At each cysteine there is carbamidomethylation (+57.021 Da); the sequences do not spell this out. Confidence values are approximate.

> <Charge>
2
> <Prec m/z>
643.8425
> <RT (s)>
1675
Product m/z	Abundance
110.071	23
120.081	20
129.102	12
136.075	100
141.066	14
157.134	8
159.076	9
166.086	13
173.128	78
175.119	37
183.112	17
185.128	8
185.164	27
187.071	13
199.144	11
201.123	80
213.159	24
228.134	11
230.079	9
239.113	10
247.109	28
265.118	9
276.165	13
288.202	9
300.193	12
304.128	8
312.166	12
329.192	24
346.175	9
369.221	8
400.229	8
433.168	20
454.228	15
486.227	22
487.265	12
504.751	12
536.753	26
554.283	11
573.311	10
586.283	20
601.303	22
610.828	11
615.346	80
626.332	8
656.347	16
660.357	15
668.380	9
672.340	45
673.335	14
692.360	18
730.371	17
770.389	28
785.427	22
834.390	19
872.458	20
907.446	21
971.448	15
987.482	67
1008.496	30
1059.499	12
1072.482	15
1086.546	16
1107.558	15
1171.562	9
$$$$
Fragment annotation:
ion	m/z
y1 +R	175.119
y3 +PG	329.192
y4 +A	400.229
y5 +S	487.265
y6 +N	601.303
y7 +A	672.340
y8 +I	785.427
y9 +S	872.458
y10 +N[Deamidated]	987.482
y11 +V	1086.546
b2 +SL	201.123
b3 +V	300.193
y3-NH3	312.166
b2-H2O	183.112
a2	173.128
int(SA-H2O)	141.066
int(IA-CO)	157.134
int(SA)	159.076
int(IA)	185.128
int(LV-CO)	185.164
int(LV)	213.159
Peptide call: SLVN[Deamidated]SIANSAPGR - 0.99
Formula: C53H91N17O20
Monoisotopic mass: 1285.6626 Da
Error: +6.1 ppm
Share of listed intensity explained: 42%
Backbone bonds with an ion: 10 of 12
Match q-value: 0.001

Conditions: The digestion used trypsin. Spectra were recorded on Q Exactive using HCD fragmentation.